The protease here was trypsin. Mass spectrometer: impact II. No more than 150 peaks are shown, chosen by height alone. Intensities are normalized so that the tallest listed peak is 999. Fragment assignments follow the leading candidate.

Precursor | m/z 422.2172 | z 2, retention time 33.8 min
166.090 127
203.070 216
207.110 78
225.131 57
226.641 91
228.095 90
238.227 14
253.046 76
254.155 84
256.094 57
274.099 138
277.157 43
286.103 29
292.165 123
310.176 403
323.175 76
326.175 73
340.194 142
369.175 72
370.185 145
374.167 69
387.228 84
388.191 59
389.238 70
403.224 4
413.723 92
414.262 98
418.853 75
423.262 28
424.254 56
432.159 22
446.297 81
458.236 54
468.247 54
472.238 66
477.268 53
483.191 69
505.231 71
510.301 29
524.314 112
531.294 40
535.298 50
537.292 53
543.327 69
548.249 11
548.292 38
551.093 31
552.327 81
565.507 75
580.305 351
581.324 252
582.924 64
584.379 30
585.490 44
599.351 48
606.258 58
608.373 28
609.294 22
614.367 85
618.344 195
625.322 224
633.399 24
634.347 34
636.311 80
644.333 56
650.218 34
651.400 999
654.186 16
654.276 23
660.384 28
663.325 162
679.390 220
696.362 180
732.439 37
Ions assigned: y2-18 = 292.17, y2 = 310.18, y4 = 510.30, y5 = 625.32, y6 = 696.36
Candidate: FADSLYK (confidence 75%)
Precursor neutral mass: 842.420 Da